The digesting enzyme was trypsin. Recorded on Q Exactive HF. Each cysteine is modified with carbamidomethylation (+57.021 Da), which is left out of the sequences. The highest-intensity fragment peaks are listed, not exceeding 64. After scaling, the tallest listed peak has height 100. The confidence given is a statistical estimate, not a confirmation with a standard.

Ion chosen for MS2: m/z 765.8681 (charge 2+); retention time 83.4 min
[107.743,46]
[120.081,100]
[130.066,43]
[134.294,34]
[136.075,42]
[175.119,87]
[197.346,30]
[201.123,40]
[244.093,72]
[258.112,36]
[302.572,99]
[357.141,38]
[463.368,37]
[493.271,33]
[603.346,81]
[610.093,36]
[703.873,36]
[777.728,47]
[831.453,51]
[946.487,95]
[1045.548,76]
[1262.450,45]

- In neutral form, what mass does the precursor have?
  1529.722 Da, which is the difference m/z − 1.00728 multiplied by 2.

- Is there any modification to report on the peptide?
  Yes. Modification entry: acetylation on the N-terminus.

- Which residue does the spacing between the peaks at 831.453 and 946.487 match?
  The gap comes to 115.034. The residue that fits is aspartate (D), residue mass 115.027.

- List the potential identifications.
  {"(+42.01)-ADQEVDLDSIIDR": "confident"}

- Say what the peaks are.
  * 175.119 = y1
* 603.346 = y5
* 831.453 = y7
* 946.487 = y8
* 1045.548 = y9
* 357.141 = b3